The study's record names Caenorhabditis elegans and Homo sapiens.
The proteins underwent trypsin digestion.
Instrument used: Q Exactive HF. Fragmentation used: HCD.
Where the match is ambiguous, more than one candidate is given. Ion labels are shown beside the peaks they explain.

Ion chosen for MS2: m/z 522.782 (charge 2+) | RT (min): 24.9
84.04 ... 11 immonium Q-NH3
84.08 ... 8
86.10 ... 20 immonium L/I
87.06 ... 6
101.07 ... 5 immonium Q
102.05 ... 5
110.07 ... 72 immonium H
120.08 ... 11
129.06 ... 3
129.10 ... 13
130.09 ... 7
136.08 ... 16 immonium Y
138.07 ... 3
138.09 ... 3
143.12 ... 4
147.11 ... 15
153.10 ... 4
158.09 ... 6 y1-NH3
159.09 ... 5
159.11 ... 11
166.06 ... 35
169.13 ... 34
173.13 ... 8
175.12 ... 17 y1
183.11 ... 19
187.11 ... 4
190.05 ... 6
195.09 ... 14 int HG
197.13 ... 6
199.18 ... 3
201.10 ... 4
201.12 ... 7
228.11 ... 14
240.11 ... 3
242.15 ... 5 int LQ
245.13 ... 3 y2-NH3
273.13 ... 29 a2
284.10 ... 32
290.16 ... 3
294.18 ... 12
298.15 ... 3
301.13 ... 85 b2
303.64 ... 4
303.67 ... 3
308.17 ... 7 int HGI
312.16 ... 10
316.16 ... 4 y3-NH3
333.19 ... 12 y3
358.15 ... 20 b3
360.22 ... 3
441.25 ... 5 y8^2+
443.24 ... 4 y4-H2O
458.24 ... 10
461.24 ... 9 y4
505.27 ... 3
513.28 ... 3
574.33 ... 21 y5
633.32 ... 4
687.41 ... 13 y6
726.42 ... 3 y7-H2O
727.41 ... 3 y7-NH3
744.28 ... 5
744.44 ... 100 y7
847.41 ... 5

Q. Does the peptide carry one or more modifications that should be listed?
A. Modifications to report: none.

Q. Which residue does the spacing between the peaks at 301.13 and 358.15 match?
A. The two peaks differ by 57.02; this matches glycine (G), residue mass 57.02.

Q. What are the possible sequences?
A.
* YHGILQASR, 99%